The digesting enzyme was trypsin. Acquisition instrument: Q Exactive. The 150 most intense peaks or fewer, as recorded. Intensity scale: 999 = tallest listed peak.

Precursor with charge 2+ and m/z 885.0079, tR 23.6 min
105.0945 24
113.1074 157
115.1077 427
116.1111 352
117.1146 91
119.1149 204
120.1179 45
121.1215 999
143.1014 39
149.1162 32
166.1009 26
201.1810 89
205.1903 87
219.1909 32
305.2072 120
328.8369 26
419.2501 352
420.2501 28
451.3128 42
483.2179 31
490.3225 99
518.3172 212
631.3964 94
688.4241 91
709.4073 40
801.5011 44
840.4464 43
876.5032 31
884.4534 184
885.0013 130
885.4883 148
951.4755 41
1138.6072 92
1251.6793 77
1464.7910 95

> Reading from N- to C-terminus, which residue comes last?
Lysine (K).

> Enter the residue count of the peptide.
11 residues in total.

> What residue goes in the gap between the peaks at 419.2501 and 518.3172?
Gap: 99.0671 | Match: valine (V) | Residue mass: 99.0684

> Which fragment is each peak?
451.31	y1+ +K[iTRAQ8plex]
709.41	y4+ +GSN
840.45	y5+ +M
1138.61	y8+ +GLQ
1251.68	y9+ +I
419.25	b1+ +[iTRAQ8plex]-N
518.32	b2+ +V
631.40	b3+ +I
688.42	b4+ +G
801.50	b5+ +L
951.48	y6-NH3+
490.32	a2+
885.00	precursor++
305.21	intact tag
113.11	reporter ion
115.11	reporter ion
116.11	reporter ion
117.11	reporter ion
119.11	reporter ion
120.12	reporter ion
121.12	reporter ion
420.25	b1+ 13C

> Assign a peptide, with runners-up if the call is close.
[iTRAQ8plex]-NVIGLQMGSNK[iTRAQ8plex] [0.99]

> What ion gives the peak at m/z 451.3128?
m/z 451.3128 represents y1+, namely the last residue (K), charge 1+.

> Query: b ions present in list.
b1, b2, b3, b4 and b5.

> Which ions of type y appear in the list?
y1, y4, y5, y8 and y9.

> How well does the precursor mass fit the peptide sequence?
The error is -6.4 ppm, given a calculated m/z of 885.0136.